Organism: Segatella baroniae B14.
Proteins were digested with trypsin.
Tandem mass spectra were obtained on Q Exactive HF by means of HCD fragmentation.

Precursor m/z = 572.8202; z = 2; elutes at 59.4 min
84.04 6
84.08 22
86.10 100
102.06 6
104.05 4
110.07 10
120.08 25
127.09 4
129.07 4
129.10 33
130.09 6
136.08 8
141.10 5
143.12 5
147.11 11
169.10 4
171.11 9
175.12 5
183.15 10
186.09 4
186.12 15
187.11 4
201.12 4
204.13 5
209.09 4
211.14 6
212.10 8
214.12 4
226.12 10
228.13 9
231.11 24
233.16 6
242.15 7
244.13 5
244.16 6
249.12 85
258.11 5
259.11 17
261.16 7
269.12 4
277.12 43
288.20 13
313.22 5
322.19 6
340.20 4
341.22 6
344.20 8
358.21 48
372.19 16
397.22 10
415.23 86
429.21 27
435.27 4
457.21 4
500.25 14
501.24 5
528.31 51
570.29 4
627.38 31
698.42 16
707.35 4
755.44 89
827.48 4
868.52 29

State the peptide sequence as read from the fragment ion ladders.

The precursor at m/z 572.8202, charge 2+, has a neutral mass of 1143.626 Da.

The y series is read from the C-terminus and starts from water plus a proton (19.018):
y1 147.11: +128.09 = K
y2 204.13: +57.02 = G
y3 261.16: +57.03 = G
y4 358.21: +97.05 = P
y5 415.23: +57.02 = G
y6 528.31: +113.08 = L/I
y7 627.38: +99.07 = V
y8 698.42: +71.04 = A
y9 755.44: +57.02 = G
y10 868.52: +113.08 = L/I
Remaining mass between the last y ion and MH+: 276.11 = perhaps E + F (order unknown)

Together the steps give <gap 276.11>LGAVLGPGGK, with each open stretch written as its mass. L is written for L/I.

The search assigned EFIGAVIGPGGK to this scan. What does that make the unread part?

The gap of 276.11 is EF, calculated 276.111.
Calculated mass 1143.629 Da; observed 1143.626 Da.

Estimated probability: 99%
Explained peaks:
imm(E-H2O): 84.04
imm(K-NH3): 84.08
imm(L/I): 86.10
a1+: 102.06
imm(F): 120.08
internal-GA: 129.07
y1-H2O+: 129.10
y1-NH3+: 130.09
internal-IG-CO: 143.12
y1+: 147.11
internal-IG: 171.11
y2-H2O+: 186.12
y2-NH3+: 187.11
y2+: 204.13
internal-GPG: 212.10
internal-GAV: 228.13
internal-IGA: 242.15
y3-NH3+: 244.13
a2+: 249.12
b2-H2O+: 259.11
y3+: 261.16
internal-GPGG: 269.12
b2+: 277.12
y4-H2O+: 340.20
internal-IGAV: 341.22
y4+: 358.21
b3-H2O+: 372.19
y5+: 415.23
b4-H2O+: 429.21
b5-H2O+: 500.25
y6+: 528.31
y7+: 627.38
y8+: 698.42
y9+: 755.44
y10+: 868.52